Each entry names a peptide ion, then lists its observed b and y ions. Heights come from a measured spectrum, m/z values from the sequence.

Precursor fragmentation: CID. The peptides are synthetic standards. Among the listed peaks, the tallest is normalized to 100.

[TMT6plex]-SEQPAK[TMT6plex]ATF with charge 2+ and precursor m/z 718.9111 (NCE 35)
267.134	1	y2
317.202	13	b1
338.171	1	y3
432.263	2	y6 2+
446.245	57	b2
550.329	89	b6 2+
560.814	3	y8 2+
574.303	73	b3
585.848	90	b7 2+
636.372	90	b8 2+
671.356	11	b4
695.429	28	y4
742.393	11	b5
766.466	8	y5
863.519	100	y6
991.577	32	y7
1099.651	2	b6
1120.620	12	y8
1170.688	2	b7

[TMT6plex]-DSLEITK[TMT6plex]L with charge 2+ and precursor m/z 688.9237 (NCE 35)
345.197	77	b1
432.229	5	b2
489.360	7	y2
516.829	3	y7 2+
545.313	5	b3
590.407	13	y3
623.376	18	b7 2+
674.356	12	b4
703.492	14	y4
787.440	7	b5
832.534	7	y5
888.488	4	b6
945.618	5	y6
1032.650	100	y7

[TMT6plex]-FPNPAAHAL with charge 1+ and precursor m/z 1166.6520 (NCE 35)
340.198	2	y3
377.239	11	b1
411.235	2	y4
474.291	2	b2
579.325	20	y6
588.334	45	b3
685.387	5	b4
693.368	2	y7
756.424	45	b5
790.421	69	y8
827.461	82	b6
964.520	100	b7
1035.557	86	b8

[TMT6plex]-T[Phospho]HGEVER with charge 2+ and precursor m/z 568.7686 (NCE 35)
175.119	18	y1
304.162	6	y2
363.680	3	y6 2+
367.657	2	b4 2+
403.230	41	y3
411.184	45	b1
417.191	4	b5 2+
481.713	9	b6 2+
532.273	14	y4
548.243	35	b2
589.294	23	y5
605.265	6	b3
726.353	100	y6
734.307	21	b4
833.376	5	b5
962.418	20	b6

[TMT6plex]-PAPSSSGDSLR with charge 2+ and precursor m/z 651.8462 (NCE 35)
288.203	2	y2
327.223	3	b1
375.235	71	y3
398.260	44	b2
453.220	1	y9 2+
490.262	3	y4
495.313	2	b3
547.283	3	y5
582.345	8	b4
634.315	17	y6
669.377	6	b5
721.348	4	y7
756.409	6	b6
808.380	3	y8
813.430	5	b7
905.432	62	y9
928.457	100	b8
976.469	9	y10
1015.489	15	b9
1128.573	15	b10

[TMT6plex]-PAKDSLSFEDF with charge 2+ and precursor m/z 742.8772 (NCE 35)
281.113	1	y2
364.711	1	b5 2+
410.156	2	y3
421.253	1	b6 2+
464.769	6	b7 2+
526.355	8	b3
538.303	5	b8 2+
544.251	2	y9 2+
557.224	5	y4
579.769	2	y10 2+
602.824	25	b9 2+
641.382	15	b4
644.256	5	y5
660.338	100	b10 2+
728.414	7	b5
841.498	19	b6
844.372	2	y7
928.530	11	b7
1075.599	7	b8
1204.641	2	b9

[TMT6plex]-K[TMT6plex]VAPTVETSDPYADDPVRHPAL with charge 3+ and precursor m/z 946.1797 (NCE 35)
300.192	5	y3
343.752	1	b2 2+
379.270	5	b3 2+
395.240	3	y7 2+
437.251	3	y4
452.754	1	y8 2+
478.321	7	b5 2+
527.855	13	b6 2+
545.786	4	y10 2+
587.428	11	b1
592.376	15	b7 2+
593.352	12	y5
627.317	4	y11 2+
642.900	9	b8 2+
675.844	61	y12 2+
686.497	17	b2
692.420	4	y6
733.357	7	y13 2+
743.930	100	b10 2+
757.534	15	b3
776.873	3	y14 2+
789.473	73	y7
792.456	9	b11 2+
827.397	7	y15 2+
854.586	5	b4
873.988	13	b12 2+
891.918	4	y16 2+
904.500	20	y8
909.506	12	b13 2+
955.634	1	b5
967.020	20	b14 2+
1019.527	7	y9
1024.533	64	b15 2+
1040.503	1	y19 2+
1054.703	5	b6
1076.021	3	y20 2+
1090.564	7	y10
1122.594	5	b17 2+
1125.556	4	y21 2+
1183.745	8	b7
1200.644	23	b18 2+
1253.627	3	y11
1269.174	44	b19 2+
1284.793	3	b8
1317.700	1	b20 2+
1350.680	27	y12
1353.219	5	b21 2+
1371.825	3	b9
1465.707	1	y13
1486.852	40	b10
1552.739	3	y14
1653.787	1	y15
1933.032	1	b14

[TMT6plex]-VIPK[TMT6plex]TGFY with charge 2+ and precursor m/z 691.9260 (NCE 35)
329.150	56	y2
386.171	2	y3
442.323	51	b2
448.820	13	b4 2+
471.268	3	y6 2+
499.344	7	b5 2+
527.810	15	y7 2+
601.389	22	b7 2+
844.477	4	y5
896.633	1	b4
941.529	100	y6
1054.613	38	y7

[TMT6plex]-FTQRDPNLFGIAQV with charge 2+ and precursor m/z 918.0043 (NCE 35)
317.182	2	y3
377.239	3	b1
478.286	2	b2
487.287	3	y5
544.788	2	b7 2+
601.330	10	b8 2+
606.345	3	b3
615.336	1	y11 2+
634.356	4	y6
674.864	24	b9 2+
729.889	2	y13 2+
747.440	11	y7
759.917	12	b11 2+
762.446	5	b4
859.465	100	b13 2+
861.483	8	y8
877.473	65	b5
958.536	20	y9
1088.569	3	b7
1201.653	8	b8
1229.664	1	y11
1348.721	8	b9
1357.722	1	y12
1405.743	2	b10
1458.770	3	y13
1518.827	3	b11
1589.864	3	b12